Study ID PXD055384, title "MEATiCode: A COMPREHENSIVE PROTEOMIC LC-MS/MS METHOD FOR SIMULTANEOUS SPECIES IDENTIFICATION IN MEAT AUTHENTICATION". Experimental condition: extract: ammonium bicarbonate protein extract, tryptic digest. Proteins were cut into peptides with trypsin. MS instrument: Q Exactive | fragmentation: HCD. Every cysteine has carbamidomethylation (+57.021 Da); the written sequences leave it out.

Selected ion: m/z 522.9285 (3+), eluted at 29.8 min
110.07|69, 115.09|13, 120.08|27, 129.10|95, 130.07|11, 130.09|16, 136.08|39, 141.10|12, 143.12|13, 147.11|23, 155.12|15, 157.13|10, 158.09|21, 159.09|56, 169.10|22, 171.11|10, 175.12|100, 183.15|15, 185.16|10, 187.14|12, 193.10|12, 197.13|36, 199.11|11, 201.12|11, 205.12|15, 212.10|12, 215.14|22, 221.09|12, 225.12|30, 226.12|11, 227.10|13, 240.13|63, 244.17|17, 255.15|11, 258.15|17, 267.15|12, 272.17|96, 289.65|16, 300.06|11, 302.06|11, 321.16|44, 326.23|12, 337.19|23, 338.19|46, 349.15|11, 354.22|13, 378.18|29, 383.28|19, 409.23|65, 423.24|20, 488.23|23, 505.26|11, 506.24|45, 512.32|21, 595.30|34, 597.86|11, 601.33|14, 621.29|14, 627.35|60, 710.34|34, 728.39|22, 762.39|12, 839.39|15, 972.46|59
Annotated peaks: 175.12: y1, 272.17: y2, 409.23: y3, 205.12: y3(2+), 710.34: y5, 839.39: y6, 383.28: b3, 512.32: b4, 627.35: b5, 728.39: b6, 972.46: b8, 158.09: y1-NH3, 255.15: y2-NH3, 289.65: y4-NH3(2+), 110.07: immonium H, 159.09: immonium W
Possible peptides:
  RLIEDTEDWHPR (99%)
Calculated mass: 1565.7587 Da
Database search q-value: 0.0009
Observed mass: 1565.764 Da
Residues whose order the peaks leave open: R1-I3